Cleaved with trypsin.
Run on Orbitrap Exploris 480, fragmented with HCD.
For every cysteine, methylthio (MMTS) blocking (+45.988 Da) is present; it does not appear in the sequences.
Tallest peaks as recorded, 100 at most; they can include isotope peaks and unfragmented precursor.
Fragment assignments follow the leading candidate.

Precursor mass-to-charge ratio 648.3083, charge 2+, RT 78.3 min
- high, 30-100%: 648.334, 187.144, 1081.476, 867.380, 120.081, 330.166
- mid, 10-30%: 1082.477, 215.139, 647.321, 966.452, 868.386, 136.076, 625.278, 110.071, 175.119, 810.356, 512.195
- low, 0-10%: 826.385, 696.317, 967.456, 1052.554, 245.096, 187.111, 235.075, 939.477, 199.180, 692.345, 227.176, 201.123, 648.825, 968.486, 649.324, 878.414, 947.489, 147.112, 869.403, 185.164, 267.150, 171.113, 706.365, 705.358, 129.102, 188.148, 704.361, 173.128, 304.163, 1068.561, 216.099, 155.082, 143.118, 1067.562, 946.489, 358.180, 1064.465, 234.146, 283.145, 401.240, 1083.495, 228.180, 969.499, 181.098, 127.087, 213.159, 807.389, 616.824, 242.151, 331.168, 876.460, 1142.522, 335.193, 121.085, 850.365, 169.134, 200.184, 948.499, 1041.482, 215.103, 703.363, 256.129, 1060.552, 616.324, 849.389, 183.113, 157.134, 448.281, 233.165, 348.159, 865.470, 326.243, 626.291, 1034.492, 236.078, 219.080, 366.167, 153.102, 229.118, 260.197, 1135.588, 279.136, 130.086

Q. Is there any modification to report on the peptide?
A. No reportable modification.

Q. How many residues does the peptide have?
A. Length: 12 residues.

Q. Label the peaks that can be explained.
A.
  175.119 y1
  512.195 y4
  625.278 y5
  696.317 y6
  810.356 y7
  867.380 y8
  966.452 y9
  1081.476 y10
  215.139 b2
  330.166 b3
  187.144 a2
  173.128 internal LS-CO
  183.113 internal LS-H2O
  201.123 internal LS
  215.103 internal DV
  229.118 internal LD
  188.148 a2 isotope
  331.168 b3 isotope
  868.386 y8 isotope
  967.456 y9 isotope
  1082.477 y10 isotope

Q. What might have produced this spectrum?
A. TLDVGNALSTCR
Assignment confidence: 99%

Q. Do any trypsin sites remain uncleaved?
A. None present.

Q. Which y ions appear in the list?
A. y1, y4, y5, y6, y7, y8, y9 and y10.